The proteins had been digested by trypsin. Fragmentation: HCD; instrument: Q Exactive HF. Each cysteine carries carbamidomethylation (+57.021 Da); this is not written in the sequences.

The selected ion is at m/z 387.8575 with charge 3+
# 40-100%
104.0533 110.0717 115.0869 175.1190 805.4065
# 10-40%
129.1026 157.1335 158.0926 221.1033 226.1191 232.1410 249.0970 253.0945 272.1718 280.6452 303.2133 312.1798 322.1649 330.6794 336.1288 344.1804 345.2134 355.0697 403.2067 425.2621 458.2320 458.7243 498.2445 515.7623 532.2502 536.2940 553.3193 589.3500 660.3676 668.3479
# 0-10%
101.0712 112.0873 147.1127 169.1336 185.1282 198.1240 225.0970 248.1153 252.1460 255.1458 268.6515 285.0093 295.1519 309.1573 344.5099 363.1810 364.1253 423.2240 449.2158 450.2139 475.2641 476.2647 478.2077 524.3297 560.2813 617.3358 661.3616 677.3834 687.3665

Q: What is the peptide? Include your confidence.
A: MPQHDQLHR 0.99

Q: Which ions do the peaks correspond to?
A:
175.1190,y1
110.0717,immonium H
104.0533,immonium M
805.4065,y6
668.3479,y5
553.3193,y4
312.1798,y2
458.7243,y7-NH3^2
403.2067,y6^2
458.2320,y7-H2O^2
226.1191,internal PQ
425.2621,y3
344.1804,y8^3
253.0945,internal HD
515.7623,y8^2
536.2940,y4-NH3
158.0926,y1-NH3
225.0970,internal HD-CO
101.0712,immonium Q
198.1240,internal PQ-CO
295.1519,y2-NH3
112.0873,immonium R-NH3
268.6515,y4-NH3^2
478.2077,internal PQHD